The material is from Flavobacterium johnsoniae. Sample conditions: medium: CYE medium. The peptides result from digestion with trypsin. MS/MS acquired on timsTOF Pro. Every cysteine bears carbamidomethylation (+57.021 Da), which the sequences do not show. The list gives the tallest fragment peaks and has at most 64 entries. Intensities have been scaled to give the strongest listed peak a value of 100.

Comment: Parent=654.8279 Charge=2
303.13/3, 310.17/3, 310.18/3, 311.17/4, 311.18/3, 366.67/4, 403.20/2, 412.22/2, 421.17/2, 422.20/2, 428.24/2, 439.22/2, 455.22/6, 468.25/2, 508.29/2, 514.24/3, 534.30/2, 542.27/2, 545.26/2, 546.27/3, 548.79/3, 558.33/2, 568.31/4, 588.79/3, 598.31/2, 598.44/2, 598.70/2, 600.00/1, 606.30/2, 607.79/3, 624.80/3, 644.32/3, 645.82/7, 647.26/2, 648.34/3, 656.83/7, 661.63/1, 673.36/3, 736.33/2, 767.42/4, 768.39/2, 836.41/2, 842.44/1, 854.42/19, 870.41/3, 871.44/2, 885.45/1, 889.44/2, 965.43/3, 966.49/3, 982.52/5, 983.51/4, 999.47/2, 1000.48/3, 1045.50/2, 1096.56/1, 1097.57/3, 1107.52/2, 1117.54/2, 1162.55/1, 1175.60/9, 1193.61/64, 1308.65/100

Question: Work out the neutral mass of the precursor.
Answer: By the relation M = (m/z − 1.00728) × 2, M is 1307.641 Da.

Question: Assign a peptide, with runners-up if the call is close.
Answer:
1. DPNKSNTLEYK: 99%

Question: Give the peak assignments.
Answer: {"310.18": "y2", "422.20": "y3-NH3", "439.22": "y3", "455.22": "b4", "534.30": "y4-H2O", "542.27": "b5", "548.79": "y9^2+", "588.79": "y10-NH3^2+", "645.82": "precursor-H2O^2+", "836.41": "y7-H2O", "854.42": "y7", "870.41": "b8", "982.52": "y8", "999.47": "b9", "1096.56": "y9", "1162.55": "b10", "1175.60": "y10-H2O", "1193.61": "y10", "1308.65": "precursor"}

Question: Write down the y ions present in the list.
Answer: y2, y3, y7, y8, y9 and y10.

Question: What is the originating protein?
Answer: TonB-dependent receptor (Fjoh_4785, A5FAJ0), residues 467 to 477.

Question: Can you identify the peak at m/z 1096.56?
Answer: m/z 1096.56 is due to y9, that is, the last 9 residues (NKSNTLEYK), charge 1+.